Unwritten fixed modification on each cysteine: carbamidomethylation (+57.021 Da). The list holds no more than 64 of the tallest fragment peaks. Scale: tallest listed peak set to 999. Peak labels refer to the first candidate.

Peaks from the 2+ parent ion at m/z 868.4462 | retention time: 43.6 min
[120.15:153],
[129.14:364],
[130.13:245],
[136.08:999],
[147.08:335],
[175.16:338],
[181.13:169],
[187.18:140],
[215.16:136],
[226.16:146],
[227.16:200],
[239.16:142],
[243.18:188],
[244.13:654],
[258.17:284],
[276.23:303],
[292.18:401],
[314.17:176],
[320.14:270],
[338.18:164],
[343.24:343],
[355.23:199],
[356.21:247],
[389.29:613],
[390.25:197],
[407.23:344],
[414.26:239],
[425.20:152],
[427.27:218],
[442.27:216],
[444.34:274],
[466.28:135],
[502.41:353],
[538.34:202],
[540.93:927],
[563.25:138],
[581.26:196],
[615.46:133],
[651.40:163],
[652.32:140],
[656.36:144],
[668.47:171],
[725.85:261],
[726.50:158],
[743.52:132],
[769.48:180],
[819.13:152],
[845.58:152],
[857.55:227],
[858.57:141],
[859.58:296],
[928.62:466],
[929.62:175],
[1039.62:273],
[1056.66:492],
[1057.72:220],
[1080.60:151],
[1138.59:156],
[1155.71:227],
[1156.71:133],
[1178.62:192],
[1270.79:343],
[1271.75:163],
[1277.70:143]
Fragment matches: 276.23: y2+ | 389.29: y3+ | 502.41: y4+ | 615.46: y5+ | 743.52: y6+ | 857.55: y7+ | 928.62: y8+ | 1056.66: y9+ | 1155.71: y10+ | 1270.79: y11+ | 175.16: b2+ | 338.18: b3+ | 466.28: b4+ | 581.26: b5+ | 129.14: y1-H2O+ | 258.17: y2-H2O+ | 726.50: y6-NH3+ | 1039.62: y9-NH3+ | 320.14: b3-H2O+ | 563.25: b5-H2O+ | 147.08: a2+ or y1+ | 859.58: parent-H2O++ | 136.08: Y immonium | 390.25: y3+ M+1 | 858.57: y7+ M+1 | 929.62: y8+ M+1 | 1057.72: y9+ M+1 | 1156.71: y10+ M+1 | 1271.75: y11+ M+1
Assignment: SSYQDVQANQLIIEK
Est. probability: 0.99
Modified residues: none
Theoretical neutral mass: 1734.8788 Da
Cleavages seen: 12 of 14
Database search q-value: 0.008
Source protein: Branched-chain-amino-acid aminotransferase (A0A913Y091)
Neutral mass: 1734.878 Da
Order taken from the database: E14-K15

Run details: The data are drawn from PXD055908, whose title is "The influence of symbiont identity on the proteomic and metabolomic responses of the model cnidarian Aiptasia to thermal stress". Biological source: Exaiptasia diaphana. Conditions of this sample: material: host tissue fraction (symbionts removed). Digest: trypsin. Tandem mass spectra were obtained on Orbitrap Fusion Lumos by means of HCD fragmentation. Low-resolution MS/MS; allow 0.5 m/z on fragment masses.